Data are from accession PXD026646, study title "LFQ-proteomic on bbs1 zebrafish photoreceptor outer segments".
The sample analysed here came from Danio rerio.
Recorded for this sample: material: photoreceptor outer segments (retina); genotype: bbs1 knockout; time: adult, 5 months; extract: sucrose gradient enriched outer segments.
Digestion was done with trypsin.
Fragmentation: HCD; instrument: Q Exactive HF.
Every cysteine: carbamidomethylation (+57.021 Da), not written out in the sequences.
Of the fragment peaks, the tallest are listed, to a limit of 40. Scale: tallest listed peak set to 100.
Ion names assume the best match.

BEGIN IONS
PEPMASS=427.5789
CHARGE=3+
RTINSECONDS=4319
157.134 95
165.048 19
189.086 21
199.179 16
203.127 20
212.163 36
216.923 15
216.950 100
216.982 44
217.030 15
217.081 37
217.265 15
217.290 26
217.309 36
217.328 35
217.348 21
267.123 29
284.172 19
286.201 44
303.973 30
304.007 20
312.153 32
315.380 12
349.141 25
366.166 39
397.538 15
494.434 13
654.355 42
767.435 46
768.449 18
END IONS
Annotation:
y2 +HK 284.172
y5 +EQI 654.355
y6 +L 767.435
a2 157.134
Candidate: ALDTLLEQIHK (confidence 90%)
Modifications: none
Calculated monoisotopic mass: 1279.7136 Da
Mass error: +1.0 ppm
Share of listed intensity explained: 22%
Cleavages seen: 3 of 10
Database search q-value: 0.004
Species: Danio rerio
Observed mass: 1279.715 Da
Stretches of unproven order: A1-L5, E7-I9, H10-K11